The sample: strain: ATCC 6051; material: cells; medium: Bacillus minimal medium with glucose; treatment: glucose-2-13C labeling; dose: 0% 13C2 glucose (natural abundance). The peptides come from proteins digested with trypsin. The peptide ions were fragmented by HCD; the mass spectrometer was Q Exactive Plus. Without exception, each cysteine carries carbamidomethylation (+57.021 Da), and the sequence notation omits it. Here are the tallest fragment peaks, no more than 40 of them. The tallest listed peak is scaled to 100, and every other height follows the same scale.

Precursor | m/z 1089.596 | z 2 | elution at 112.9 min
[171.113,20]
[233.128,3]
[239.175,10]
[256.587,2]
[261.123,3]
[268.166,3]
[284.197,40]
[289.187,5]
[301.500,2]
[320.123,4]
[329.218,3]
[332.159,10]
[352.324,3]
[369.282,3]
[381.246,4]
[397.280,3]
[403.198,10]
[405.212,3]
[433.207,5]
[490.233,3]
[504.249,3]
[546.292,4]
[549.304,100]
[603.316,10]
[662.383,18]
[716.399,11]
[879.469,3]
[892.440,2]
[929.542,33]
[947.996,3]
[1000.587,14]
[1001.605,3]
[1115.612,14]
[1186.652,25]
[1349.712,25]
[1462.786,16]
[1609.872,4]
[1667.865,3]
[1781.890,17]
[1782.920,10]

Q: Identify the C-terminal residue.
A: The residue is lysine (K).

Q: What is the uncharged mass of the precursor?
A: 2177.177 Da, obtained as 2 × (m/z − 1.00728).

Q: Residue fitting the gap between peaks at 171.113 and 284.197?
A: Gap 113.084: leucine or isoleucine (L/I), residue mass 113.084.

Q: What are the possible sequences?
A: AVILN(deam)GFLYADAPAVIPYAAK
Match confidence: good, 85%

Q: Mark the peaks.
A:
- b2, 171.113
- PY-CO internal, 233.128
- PY internal, 261.123
- PAV internal, 268.166
- b3, 284.197
- y3, 289.187
- N(deam)GF internal, 320.123
- PYA internal, 332.159
- b4, 397.280
- PYAA internal, 403.198
- LN(deam)GF internal, 433.207
- y5, 549.304
- y6, 662.383
- b7, 716.399
- y9, 929.542
- y18^2+, 947.996
- y10, 1000.587
- y11, 1115.612
- y12, 1186.652
- y13, 1349.712
- y14, 1462.786
- y15, 1609.872
- y17, 1781.890

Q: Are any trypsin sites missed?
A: No missed sites.

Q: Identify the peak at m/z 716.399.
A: The identity of the m/z 716.399 peak is b7: the first 7 residues (AVILNGF), charge 1+.

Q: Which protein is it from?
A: N-acetylmuramoyl-L-alanine amidase LytC (lytC, Q02114, Bacillus subtilis), residues 152 to 172.

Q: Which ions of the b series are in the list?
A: b2, b3, b4 and b7.